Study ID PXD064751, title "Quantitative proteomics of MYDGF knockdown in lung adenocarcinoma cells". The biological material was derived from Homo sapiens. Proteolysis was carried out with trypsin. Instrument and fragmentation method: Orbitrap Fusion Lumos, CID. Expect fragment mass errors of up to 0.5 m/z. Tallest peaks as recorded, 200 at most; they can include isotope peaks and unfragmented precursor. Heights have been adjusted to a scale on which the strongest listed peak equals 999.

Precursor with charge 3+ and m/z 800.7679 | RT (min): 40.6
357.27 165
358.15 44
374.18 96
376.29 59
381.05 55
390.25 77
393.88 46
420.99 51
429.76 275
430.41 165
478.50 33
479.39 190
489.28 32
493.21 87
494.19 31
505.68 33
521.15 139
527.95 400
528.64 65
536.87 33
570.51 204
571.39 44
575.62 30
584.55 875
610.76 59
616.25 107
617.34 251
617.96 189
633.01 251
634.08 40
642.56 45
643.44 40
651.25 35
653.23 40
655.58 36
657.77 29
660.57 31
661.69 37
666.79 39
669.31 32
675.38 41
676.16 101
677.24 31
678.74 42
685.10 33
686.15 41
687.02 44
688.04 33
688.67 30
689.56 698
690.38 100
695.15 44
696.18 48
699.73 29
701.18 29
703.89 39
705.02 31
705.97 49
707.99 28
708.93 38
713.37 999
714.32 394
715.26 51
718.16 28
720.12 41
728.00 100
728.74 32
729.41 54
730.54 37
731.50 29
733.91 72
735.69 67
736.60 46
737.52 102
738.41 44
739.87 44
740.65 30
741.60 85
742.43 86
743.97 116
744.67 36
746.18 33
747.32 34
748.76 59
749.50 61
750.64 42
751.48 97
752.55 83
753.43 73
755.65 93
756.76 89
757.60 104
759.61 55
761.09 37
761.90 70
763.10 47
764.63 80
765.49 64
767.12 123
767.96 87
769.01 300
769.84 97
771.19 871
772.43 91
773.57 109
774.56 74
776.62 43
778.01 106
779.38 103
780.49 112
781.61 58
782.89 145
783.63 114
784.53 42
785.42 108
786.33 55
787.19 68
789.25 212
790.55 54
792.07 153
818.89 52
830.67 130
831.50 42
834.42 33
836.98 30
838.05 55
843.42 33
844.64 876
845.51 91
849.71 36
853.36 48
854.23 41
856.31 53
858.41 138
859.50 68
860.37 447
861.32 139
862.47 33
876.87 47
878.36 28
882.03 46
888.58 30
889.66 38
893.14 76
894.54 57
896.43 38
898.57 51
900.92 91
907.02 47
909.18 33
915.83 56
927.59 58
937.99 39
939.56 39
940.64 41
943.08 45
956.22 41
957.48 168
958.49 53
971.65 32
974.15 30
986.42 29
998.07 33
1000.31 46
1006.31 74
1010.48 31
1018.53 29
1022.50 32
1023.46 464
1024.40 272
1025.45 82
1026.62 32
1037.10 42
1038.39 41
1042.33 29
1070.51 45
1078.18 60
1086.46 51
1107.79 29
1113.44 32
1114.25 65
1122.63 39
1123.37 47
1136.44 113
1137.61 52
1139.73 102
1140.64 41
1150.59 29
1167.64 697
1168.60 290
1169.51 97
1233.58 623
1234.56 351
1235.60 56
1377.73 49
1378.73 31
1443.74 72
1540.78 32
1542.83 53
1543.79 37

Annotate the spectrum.
| m/z | ion |
|---|---|
| 390.25 | y3 |
| 616.25 | y5 |
| 713.37 | y6 |
| 357.27 | y6^2+ |
| 860.37 | y7 |
| 1023.46 | y8 |
| 1136.44 | y9 |
| 1233.58 | y10 |
| 617.34 | y10^2+ |
| 1443.74 | y12 |
| 1542.83 | y13 |
| 858.41 | b5 |
| 429.76 | b5^2+ |
| 957.48 | b6 |
| 479.39 | b6^2+ |
| 527.95 | b7^2+ |
| 1167.64 | b8 |
| 584.55 | b8^2+ |
| 633.01 | b9^2+ |
| 1377.73 | b10 |
| 689.56 | b10^2+ |
| 1540.78 | b11 |
| 771.19 | b11^2+ |
| 844.64 | b12^2+ |
| 714.32 | y6 iso1 |
| 859.50 | b5 iso1 |
| 861.32 | y7 iso1 |
| 958.49 | b6 iso1 |
| 1024.40 | y8 iso1 |
| 1137.61 | y9 iso1 |
| 1168.60 | b8 iso1 |
| 1234.56 | y10 iso1 |
| 1378.73 | b10 iso1 |
| 1543.79 | y13 iso1 |

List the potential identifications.
- [+229.1629]-ERVEDVPIPIYFPPESQR | 99%

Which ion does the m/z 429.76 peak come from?
The ion b5^2+ gives the peak at m/z 429.76; it corresponds to the first 5 residues (ERVED), charge 2+.

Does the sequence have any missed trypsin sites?
1, after R2.

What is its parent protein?
Large ribosomal subunit protein bL28m (MRPL28, Q13084), residues 60 to 77.

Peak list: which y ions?
y3, y5, y6, y7, y8, y9, y10, y12 and y13.